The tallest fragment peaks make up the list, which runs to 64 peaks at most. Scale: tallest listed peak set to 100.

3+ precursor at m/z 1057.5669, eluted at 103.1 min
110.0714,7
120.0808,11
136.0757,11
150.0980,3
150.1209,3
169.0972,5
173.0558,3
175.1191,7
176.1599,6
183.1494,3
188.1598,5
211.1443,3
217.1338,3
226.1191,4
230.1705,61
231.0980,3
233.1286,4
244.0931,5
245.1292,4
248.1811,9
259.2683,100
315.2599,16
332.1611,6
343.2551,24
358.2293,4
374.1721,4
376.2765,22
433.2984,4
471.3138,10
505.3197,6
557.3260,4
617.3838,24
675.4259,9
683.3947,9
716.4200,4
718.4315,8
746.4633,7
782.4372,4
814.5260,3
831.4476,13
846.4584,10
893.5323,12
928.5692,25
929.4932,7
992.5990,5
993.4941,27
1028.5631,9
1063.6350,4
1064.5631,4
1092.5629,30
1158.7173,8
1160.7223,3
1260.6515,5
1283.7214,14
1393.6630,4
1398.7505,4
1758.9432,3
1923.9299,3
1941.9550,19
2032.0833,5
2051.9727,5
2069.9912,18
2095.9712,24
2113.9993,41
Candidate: [+229.1629]-QLPDYM[+15.9949]VPAYFTEVTEIPLTPSGK[+229.1629] (confidence 99%)
Modifications: a TMT 6/10/11-plex tag on the N-terminus, oxidation on M6 and a TMT 6/10/11-plex tag on K24 | Chemical formula: C141[13C]8H230N28[15N]2O43S | Calculated monoisotopic mass: 3169.6663 Da | Precursor error: +4.0 ppm | Share of listed intensity explained: 39% | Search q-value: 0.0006 | Source protein: Surfactin synthase subunit 1 (srfAA, P27206) | Protein's organism: Bacillus subtilis | Residues the ladder does not order: P3-D4, P8-A9, Y10-I17, P18-L19, P21-S22
Fragment annotation: imm. F 120.0808, imm. Y 136.0757, tag ion 230.1705, int PAY 332.1611, b1 358.2293, y1 376.2765, y2 433.2984, b2 471.3138, y4 617.3838, b4 683.3947, y5 718.4315, b5 846.4584, y7 928.5692, b6-CH4SO 929.4932, b6 993.4941, b7-CH4SO 1028.5631, a7 1064.5631, b7 1092.5629, b9 1260.6515

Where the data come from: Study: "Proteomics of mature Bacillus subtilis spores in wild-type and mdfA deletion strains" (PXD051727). The material is from Bacillus subtilis PY79. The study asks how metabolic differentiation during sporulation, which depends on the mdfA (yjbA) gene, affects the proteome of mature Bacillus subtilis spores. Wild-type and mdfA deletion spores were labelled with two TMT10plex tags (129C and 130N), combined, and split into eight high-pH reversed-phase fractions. The sample: strain: PY79; material: mature spores; extract: high pH reversed-phase peptide fraction; fraction: 5. Cleavage enzyme: trypsin. Instrument for these spectra: Orbitrap Fusion.